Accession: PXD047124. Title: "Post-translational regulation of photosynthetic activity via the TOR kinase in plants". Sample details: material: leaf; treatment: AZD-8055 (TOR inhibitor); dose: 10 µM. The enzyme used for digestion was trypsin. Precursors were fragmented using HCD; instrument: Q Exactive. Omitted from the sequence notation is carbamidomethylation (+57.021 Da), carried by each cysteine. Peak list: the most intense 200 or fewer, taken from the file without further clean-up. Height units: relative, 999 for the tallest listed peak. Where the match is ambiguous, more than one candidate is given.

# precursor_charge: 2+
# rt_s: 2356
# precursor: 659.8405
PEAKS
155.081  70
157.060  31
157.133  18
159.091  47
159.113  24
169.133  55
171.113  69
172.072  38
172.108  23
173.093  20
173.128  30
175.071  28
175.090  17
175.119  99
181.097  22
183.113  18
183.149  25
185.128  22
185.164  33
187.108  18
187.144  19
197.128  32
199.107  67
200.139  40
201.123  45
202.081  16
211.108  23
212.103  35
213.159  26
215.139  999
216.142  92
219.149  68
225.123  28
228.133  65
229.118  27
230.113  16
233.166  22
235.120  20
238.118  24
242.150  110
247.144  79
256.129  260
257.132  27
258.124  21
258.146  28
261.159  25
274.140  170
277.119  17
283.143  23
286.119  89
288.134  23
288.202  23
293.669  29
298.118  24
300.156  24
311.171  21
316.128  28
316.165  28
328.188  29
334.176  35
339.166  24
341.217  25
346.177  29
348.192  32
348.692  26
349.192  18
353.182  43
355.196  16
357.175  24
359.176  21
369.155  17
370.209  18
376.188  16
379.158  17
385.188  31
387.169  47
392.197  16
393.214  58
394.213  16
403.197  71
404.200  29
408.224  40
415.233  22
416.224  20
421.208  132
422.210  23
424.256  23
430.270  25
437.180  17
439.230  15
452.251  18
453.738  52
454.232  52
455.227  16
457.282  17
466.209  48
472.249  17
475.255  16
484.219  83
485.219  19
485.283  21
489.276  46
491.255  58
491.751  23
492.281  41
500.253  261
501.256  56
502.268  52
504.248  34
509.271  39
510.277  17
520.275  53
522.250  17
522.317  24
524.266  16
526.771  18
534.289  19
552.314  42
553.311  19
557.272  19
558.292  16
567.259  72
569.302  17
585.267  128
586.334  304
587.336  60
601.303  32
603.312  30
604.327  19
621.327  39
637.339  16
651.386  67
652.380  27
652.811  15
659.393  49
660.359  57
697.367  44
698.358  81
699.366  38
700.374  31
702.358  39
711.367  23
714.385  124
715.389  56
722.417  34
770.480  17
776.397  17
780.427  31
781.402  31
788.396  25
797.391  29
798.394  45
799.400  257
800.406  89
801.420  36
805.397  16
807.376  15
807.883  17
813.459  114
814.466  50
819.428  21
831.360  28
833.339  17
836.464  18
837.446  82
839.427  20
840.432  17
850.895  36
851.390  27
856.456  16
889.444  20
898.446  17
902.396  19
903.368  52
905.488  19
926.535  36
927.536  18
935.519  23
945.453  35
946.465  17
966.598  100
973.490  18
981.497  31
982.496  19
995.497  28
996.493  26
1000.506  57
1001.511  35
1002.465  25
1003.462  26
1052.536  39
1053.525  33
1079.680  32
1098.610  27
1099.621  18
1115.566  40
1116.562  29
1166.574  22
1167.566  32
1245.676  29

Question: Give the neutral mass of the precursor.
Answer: Evaluating 2 × (m/z − 1.00728) gives 1317.666 Da.

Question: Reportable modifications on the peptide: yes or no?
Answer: No modification to report.

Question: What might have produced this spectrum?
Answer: SSVFVTPTPGMPV
Estimated confidence: 0.99

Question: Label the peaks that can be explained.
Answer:
157.060: b2-H2O
175.071: b2
197.128: y2-H2O
215.139: y2
216.142: y2 isotope
256.129: b3-H2O
257.132: b3-H2O isotope
274.140: b3
300.156: int(TPT)
316.165: int(SVF-H2O)
334.176: int(SVF)
346.177: y3
348.192: int(FVT)
353.182: int(PTPG)
385.188: y4-H2O
387.169: int(TPGM)
393.214: a4
394.213: a4 isotope
403.197: y4
404.200: y4 isotope
421.208: b4
422.210: b4 isotope
484.219: int(PTPGM)
485.219: int(PTPGM) isotope
492.281: a5
500.253: y5
501.256: y5 isotope
502.268: b5-H2O
520.275: b5
601.303: y6
603.312: b6-H2O
621.327: b6
698.358: y7
699.366: y7 isotope
700.374: y7 2nd isotope
781.402: y8-H2O
799.400: y8
800.406: y8 isotope
801.420: b8-H2O
819.428: b8
973.490: b10

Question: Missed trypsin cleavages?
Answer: There are none.

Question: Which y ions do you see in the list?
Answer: y2, y3, y4, y5, y6, y7 and y8.

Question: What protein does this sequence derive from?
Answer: Coatomer subunit alpha (LOC104238264, A0A1U7XVB3, Nicotiana sylvestris), residues 900 to 912 (shared; other genes: 6).

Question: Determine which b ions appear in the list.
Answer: b2, b3, b4, b5, b6, b8 and b10.